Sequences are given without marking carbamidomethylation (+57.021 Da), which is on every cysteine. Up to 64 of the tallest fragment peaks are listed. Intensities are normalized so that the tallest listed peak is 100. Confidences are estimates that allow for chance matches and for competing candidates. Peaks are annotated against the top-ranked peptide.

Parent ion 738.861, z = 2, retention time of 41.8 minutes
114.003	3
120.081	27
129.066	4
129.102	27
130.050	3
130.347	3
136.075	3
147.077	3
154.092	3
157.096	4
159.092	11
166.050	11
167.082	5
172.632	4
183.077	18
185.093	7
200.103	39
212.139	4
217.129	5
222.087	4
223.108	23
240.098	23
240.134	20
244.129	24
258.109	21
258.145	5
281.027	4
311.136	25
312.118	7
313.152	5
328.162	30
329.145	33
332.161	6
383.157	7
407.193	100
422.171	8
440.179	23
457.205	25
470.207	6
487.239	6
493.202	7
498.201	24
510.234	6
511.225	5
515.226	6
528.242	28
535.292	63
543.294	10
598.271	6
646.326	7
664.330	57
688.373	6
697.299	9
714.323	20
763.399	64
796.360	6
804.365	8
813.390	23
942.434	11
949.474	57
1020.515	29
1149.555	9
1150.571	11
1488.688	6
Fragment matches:
ion	m/z
y2 +FG	223.11
y4 +PS	407.19
y5 +K	535.29
y6 +E	664.33
y7 +V	763.40
y8 +W	949.47
y9 +A	1020.52
y10 +E	1149.56
b2 +AQ	200.10
b3 +Q	328.16
b4 +E	457.21
b5 +A	528.24
b6 +W	714.32
b7 +V	813.39
b8 +E	942.43
y6-H2O	646.33
b2-NH3	183.08
b3-NH3	311.14
b4-NH3	440.18
b5-H2O	510.23
b6-NH3	697.30
b7-NH3	796.36
internal PS-CO	157.10
internal PS-H2O	167.08
internal PS	185.09
internal QE-H2O	240.10
internal EK-H2O	240.13
internal QE	258.11
internal EK	258.15
internal QEA	329.15
internal PSF	332.16
internal QEAW	515.23
internal WVEK	543.29
imm(F)	120.08
imm(W)	159.09
Candidates, best first:
  AQQEAWVEKPSFG | almost certain
Mods: none | Calculated monoisotopic mass: 1475.7045 Da | Share of listed intensity explained: 80% | Cleavages seen: 9 of 12 | Measured neutral mass: 1475.707 Da

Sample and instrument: The sample originates from Homo sapiens. The spectra were recorded with HCD fragmentation.